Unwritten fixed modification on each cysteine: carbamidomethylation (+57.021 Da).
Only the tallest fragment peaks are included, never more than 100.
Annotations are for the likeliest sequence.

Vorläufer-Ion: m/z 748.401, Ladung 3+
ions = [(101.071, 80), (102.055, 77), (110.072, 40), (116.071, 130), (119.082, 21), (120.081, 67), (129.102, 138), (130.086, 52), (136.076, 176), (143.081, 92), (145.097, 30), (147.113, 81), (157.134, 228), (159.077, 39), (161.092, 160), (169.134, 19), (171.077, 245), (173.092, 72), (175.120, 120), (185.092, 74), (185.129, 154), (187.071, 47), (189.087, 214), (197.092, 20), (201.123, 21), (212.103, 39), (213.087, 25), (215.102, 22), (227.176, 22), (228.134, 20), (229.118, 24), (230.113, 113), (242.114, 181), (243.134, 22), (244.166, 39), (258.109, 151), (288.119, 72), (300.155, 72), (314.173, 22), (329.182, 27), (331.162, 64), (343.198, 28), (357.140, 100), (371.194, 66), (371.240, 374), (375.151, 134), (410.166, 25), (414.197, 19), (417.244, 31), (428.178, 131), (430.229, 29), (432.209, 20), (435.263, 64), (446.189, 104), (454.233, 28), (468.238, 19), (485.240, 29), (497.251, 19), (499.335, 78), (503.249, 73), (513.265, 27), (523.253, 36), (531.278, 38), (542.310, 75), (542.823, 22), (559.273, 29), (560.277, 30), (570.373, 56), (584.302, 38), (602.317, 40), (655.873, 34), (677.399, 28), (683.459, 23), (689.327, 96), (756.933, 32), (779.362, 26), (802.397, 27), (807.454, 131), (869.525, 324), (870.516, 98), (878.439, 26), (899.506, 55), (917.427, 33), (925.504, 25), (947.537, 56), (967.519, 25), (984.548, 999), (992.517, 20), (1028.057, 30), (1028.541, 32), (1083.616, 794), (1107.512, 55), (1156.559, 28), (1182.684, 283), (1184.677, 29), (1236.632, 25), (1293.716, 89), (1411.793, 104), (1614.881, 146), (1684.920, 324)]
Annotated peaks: y1 +R (175.12); y3 +PV (371.24); y4 +K (499.34); y5 +A (570.37); y6 +L (683.46); y8 +GE (869.53); y8++ (435.26); y9 +N[Deamidated] (984.55); y10 +V (1083.62); y10++ (542.31); y11 +V (1182.68); y12++ +Q (655.87); y13 +T (1411.79); y15++ +TT (807.45); y16 +A (1684.92); y17++ +L (899.51); y20++ +ADA (1028.06); b2 +ST (189.09); b4 +AD (375.15); b5 +A (446.19); b6 +L (559.27); y9-NH3 (967.52); y12-NH3 (1293.72); b2-H2O (171.08); b3-H2O (242.11); b4-H2O (357.14); b5-H2O (428.18); a2 (161.09); a6 (531.28); int TA-CO (145.10); int AL-CO (157.13); int AD-CO (159.08); int TA (173.09); int AL (185.13); int AD (187.07); int TQ-H2O (212.10); int VN[Deamidated] (215.10); int QV (228.13); int TQ (230.11); int EL (243.13); int ADA (258.11); int TAD (288.12); int DAL (300.16); int VVN[Deamidated] (314.17); int TQV (329.18); int TTQ (331.16); int ADAL (371.19); int TTQV (430.23); int TTTQ (432.21); Q immonium (101.07); E immonium (102.06)
Rank 1: STADALATTTQVVN[Deamidated]GELAKPVR
Match probability: 0.99
Modifications: deamidation on N14
Formula: C95H163N27O35
Calculated mass: 2242.1805 Da
Explained intensity: 75%
Bonds covered: 16 of 21
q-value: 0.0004
Organism: Trypanosoma brucei
Observed mass: 2242.181 Da

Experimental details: Sample source (organism): Trypanosoma brucei. Recorded for this sample: material: cells; time: bloodstream form. Peptides were produced with trypsin as the protease. Data were collected on Q Exactive. The software merged each recognised isotope cluster into one peak at charge 1.